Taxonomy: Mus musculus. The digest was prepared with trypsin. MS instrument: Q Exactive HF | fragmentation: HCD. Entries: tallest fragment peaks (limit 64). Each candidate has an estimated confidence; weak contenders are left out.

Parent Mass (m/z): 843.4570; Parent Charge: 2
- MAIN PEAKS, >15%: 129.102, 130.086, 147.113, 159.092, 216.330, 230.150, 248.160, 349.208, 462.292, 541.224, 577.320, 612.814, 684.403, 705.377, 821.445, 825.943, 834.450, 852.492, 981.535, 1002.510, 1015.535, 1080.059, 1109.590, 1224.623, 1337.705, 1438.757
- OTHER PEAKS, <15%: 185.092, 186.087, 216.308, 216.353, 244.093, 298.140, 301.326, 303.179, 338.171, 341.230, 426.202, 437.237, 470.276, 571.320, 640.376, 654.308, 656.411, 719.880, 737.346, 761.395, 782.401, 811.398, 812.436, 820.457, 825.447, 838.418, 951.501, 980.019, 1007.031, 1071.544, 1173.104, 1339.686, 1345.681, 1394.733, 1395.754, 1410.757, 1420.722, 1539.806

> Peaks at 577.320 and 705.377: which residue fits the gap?
Taking the difference yields 128.057, in agreement with glutamine (Q), residue mass 128.059.

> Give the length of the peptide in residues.
The peptide has 15 residues.

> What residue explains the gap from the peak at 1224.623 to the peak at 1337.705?
gap=113.082; residue=leucine or isoleucine (L/I); residue mass=113.084

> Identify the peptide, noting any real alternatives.
ALRETLPAEQDLTTK [99%]

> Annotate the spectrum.
b6+ 684.403; b11+ 1224.623; y2+ 248.160; y3+ 349.208; y9+ 1002.510; y1+ 147.113; precursor-H2O++ 834.450; y4+ 462.292; b9+ 981.535; y1-H2O+ 129.102; internal PAEQD 541.224; b12+ 1337.705; b11++ 612.814; b8+ 852.492; b13+ 1438.757; y1-NH3+ 130.086; b10+ 1109.590; y2-H2O+ 230.150; y5+ 577.320; y6+ 705.377; a6+ 656.411; b3+ 341.230; b5+ 571.320; internal QD 244.093; internal PAEQDL 654.308; b13++ 719.880; a13+ 1410.757; b14+ 1539.806; b4+ 470.276; b14-H2O++ 761.395; internal PAE 298.140; y12+ 1345.681

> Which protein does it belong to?
Proteasome subunit alpha type-1 (Psma1, Q9R1P4), residues 194 to 208.

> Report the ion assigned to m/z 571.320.
The peak at m/z 571.320 is b5+: the first 5 residues (ALRET), charge 1+.

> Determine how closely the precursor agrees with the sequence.
Using the theoretical m/z of 843.4571, one obtains an error of -0.1 ppm.